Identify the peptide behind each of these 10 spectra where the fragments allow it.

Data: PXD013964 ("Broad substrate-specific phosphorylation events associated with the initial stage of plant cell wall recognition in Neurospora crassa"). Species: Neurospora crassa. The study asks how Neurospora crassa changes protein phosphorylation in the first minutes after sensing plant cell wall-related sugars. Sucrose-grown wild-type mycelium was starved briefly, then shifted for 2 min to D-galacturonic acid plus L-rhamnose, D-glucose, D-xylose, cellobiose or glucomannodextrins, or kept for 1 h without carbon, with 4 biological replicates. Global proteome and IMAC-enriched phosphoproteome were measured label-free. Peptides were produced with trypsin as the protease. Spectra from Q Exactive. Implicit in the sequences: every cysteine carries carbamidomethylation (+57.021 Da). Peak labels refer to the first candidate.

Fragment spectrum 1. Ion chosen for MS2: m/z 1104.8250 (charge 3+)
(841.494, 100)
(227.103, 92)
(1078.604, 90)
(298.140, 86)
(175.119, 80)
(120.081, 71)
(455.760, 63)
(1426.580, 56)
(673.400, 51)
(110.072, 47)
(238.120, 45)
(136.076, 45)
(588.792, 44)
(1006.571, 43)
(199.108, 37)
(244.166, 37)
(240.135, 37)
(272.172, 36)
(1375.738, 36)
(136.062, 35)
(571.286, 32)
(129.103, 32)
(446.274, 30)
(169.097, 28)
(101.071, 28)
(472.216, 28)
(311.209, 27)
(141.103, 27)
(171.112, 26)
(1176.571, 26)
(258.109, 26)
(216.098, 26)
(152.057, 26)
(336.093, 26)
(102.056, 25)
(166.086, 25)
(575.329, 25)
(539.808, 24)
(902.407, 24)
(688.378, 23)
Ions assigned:
  175.119 y1+
  446.274 y4+
  673.400 y7+
  841.494 y9+
  1176.571 y12+
  588.792 y12++
  171.112 b2+
  455.760 y10-H3PO4++
  1078.604 y12-H3PO4+
  539.808 y12-H3PO4++
  575.329 y13-H3PO4++
  1375.738 y15-H3PO4+
  688.378 y15-H3PO4++
  141.103 int(AP-CO)
  169.097 int(AP)
  199.108 int(EP-CO)
  216.098 int(SQ)
  227.103 int(EP)
  240.135 int(APA)
  258.109 int(QE)
  298.140 int(PEA)
  336.093 int(PAS(+79.97))
  101.071 imm. Q
  102.056 imm. E
  110.072 imm. H
  136.076 imm. Y
Top candidate: GLELHATGGS(+79.97)ASQEQYEPEAPAS(+79.97)PAGGISALR at M+1
Probability: 0.30
Alternatives: GLELHAT(+79.97)GGSASQEQYEPEAPAS(+79.97)PAGGISALR at M+1, probability 0.25; GLELHATGGSAS(+79.97)QEQYEPEAPAS(+79.97)PAGGISALR at M+1, probability 0.25; GLELHATGGSASQEQY(+79.97)EPEAPAS(+79.97)PAGGISALR at M+1, probability 0.05
Organism: Neurospora crassa

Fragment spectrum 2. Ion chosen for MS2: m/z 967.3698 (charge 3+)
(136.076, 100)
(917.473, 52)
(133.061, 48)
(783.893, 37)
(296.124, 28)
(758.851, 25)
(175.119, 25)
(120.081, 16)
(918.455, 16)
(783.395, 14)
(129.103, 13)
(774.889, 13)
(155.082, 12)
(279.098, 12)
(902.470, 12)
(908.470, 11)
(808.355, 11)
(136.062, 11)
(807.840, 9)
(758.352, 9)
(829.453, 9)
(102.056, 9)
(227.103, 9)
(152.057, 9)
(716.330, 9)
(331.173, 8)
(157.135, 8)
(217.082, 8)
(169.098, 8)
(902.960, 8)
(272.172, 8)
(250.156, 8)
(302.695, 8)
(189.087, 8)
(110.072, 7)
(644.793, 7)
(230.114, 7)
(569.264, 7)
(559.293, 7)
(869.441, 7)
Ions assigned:
  133.061 y1+
  296.124 y2+
  716.330 b7+
  279.098 y2-NH3+
  569.264 b6-H2O+
  102.056 imm. E
  120.081 imm. F
  136.076 imm. Y
Top candidate: FPEGGVESSGNGGAGNS(+79.97)FGDAGNDDDLYN at M+1
Probability: 0.30
Alternatives: FPEGGVESS(+79.97)GNGGAGNSFGDAGNDDDLYN at M+1, probability 0.15; FPEGGVES(+79.97)SGNGGAGNSFGDAGNDDDLYN at M+1, probability 0.10; another sequence or form, probability 0.45

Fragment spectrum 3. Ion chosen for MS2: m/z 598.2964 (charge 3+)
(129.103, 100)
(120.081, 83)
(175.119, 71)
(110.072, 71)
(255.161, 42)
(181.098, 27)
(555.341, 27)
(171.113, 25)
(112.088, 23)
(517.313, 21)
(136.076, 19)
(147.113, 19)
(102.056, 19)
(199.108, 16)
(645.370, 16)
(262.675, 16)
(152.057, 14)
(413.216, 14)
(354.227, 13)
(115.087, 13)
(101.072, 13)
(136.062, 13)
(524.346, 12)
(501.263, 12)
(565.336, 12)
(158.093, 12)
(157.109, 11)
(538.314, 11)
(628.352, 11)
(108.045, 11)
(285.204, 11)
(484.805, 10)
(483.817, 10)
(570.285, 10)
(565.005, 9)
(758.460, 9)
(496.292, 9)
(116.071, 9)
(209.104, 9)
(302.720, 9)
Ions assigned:
  175.119 y1+
  517.313 y4+
  645.370 y5+
  758.460 y6+
  157.109 y1-H2O+
  158.093 y1-NH3+
  628.352 y5-NH3+
  101.072 imm. Q
  102.056 imm. E
  112.088 imm. R-NH3
  120.081 imm. F
Top candidate: KFSDIFS(+79.97)ELQQTLR at M+1
Probability: 0.60
Alternatives: KFS(+79.97)DIFSELQQTLR at M+1, probability 0.15; another sequence or form, probability 0.25

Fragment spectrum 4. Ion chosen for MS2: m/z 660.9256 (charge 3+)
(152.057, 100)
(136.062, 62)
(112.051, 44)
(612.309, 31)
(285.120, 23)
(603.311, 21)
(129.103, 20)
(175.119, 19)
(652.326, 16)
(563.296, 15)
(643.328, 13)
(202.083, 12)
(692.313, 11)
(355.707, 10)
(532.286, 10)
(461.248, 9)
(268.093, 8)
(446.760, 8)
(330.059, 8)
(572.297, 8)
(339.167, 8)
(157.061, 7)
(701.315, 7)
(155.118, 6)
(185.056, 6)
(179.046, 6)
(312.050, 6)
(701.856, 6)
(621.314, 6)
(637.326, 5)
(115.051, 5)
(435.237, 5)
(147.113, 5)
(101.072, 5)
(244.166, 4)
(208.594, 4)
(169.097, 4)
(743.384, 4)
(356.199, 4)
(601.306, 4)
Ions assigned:
  175.119 y1+
  461.248 y4+
  532.286 y5+
  202.083 b2+
  701.315 y13-H3PO4++
  185.056 b2-NH3+
  285.120 b3-H3PO4+
  101.072 imm. Q
Top candidate: SNT(+79.97)VS(+79.97)SVRSGY(+79.97)AASAQR
Probability: 0.15
Alternatives: SNT(+79.97)VS(+79.97)SVRS(+79.97)GYAASAQR, probability 0.15; SNT(+79.97)VSS(+79.97)VRS(+79.97)GYAASAQR, probability 0.15; SNT(+79.97)VSSVRS(+79.97)GY(+79.97)AASAQR, probability 0.10; another sequence or form, probability 0.45

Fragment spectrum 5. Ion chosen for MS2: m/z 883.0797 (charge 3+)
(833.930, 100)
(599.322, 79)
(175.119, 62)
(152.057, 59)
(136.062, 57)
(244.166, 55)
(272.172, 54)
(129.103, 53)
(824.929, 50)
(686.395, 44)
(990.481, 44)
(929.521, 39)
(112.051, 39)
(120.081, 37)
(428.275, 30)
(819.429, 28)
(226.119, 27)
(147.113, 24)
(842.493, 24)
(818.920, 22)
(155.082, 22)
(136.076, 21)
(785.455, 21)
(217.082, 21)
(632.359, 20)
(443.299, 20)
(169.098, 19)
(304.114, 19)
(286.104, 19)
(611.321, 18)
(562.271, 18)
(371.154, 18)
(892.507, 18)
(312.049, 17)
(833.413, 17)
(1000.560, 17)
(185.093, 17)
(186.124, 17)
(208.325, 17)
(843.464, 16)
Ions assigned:
  175.119 y1+
  686.395 y6+
  785.455 y7+
  842.493 y8+
  929.521 y9+
  1000.560 y10+
  990.481 b9-H3PO4+
Top candidate: VVS(+79.97)NRSS(+79.97)VVPGSETSASGVGNLVQR at M+1
Probability: 0.45
Alternatives: VVSNRS(+79.97)S(+79.97)VVPGSETSASGVGNLVQR at M+1, probability 0.20; VVS(+79.97)NRS(+79.97)SVVPGSETSASGVGNLVQR at M+1, probability 0.20; another sequence or form, probability 0.15
Organism: Neurospora crassa

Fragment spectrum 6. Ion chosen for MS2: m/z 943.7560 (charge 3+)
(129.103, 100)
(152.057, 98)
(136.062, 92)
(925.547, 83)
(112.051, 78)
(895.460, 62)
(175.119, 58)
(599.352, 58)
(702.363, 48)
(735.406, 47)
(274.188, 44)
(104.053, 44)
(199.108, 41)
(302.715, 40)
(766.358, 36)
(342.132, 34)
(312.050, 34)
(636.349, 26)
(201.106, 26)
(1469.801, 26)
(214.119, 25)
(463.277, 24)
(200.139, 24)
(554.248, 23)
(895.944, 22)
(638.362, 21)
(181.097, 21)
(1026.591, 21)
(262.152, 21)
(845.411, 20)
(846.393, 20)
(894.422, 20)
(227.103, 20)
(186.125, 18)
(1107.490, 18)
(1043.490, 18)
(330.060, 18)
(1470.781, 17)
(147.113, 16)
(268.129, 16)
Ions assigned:
  175.119 y1+
  274.188 y2+
  599.352 y5+
  925.547 y8+
  463.277 y8++
  1026.591 y9+
  636.349 y12++
  1469.801 y14+
  735.406 y14++
  201.106 a2+
  104.053 imm. M
Top candidate: MPPSQS(+79.97)GS(+79.97)PGSSVPTSSATPTKPVEVR at M+1
Probability: 0.20
Alternatives: MPPS(+79.97)QSGS(+79.97)PGSSVPTSSATPTKPVEVR at M+1, probability 0.15; MPPSQSGS(+79.97)PGSS(+79.97)VPTSSATPTKPVEVR at M+1, probability 0.15; MPPSQSGS(+79.97)PGS(+79.97)SVPTSSATPTKPVEVR at M+1, probability 0.10; another sequence or form, probability 0.40

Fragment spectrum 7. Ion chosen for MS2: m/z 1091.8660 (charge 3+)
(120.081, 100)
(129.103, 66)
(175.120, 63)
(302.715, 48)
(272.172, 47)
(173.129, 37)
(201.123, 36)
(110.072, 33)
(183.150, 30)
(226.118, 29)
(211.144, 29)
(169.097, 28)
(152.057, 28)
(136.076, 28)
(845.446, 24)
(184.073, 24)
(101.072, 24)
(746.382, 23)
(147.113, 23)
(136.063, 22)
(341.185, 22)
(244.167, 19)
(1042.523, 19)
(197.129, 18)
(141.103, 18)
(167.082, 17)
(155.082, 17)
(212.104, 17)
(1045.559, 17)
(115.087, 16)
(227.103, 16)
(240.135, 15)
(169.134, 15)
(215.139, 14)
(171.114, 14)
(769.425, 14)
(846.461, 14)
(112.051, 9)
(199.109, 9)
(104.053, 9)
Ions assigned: -
Top candidate: unassigned

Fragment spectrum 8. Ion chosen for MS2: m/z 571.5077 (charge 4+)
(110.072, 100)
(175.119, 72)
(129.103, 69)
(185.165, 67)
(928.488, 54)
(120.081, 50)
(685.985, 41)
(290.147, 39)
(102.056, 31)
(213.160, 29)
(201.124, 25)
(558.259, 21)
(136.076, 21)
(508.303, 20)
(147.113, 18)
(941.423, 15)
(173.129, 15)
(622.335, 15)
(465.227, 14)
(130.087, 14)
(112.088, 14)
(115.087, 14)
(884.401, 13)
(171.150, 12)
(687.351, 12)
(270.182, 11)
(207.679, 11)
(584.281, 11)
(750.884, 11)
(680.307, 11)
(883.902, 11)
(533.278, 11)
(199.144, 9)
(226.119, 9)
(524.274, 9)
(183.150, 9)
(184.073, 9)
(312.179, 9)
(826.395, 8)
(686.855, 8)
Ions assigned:
  175.119 y1+
  290.147 y2+
  465.227 y8-H3PO4++
  558.259 y10-H3PO4++
  102.056 imm. E
  112.088 imm. R-NH3
Top candidate: KPSRQDLEDGEIAS(+79.97)DRDDR at M+1
Probability: 0.60
Alternatives: another sequence or form, probability 0.40

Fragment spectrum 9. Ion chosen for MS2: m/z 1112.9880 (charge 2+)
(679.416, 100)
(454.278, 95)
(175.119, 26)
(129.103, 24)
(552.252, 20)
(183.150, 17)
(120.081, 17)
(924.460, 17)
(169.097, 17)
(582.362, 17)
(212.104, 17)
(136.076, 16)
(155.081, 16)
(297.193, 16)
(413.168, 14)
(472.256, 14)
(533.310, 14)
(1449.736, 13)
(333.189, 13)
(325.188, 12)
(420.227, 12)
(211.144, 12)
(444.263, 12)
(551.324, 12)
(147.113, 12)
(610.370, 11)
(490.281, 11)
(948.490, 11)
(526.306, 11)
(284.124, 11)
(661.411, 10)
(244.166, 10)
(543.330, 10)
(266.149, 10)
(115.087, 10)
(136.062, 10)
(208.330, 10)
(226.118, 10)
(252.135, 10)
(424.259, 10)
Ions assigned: -
Top candidate: no confident match

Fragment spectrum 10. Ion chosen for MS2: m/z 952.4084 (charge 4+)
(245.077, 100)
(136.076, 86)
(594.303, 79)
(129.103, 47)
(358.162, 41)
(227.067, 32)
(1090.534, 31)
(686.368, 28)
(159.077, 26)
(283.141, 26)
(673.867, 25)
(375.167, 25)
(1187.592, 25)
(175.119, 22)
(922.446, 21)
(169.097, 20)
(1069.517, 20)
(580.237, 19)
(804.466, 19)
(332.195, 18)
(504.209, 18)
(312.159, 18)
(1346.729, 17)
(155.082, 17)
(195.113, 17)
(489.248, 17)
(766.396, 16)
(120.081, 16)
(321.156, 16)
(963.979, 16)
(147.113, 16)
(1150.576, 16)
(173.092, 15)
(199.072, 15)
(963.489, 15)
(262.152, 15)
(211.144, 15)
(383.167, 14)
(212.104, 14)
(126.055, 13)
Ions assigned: -
Top candidate: unknown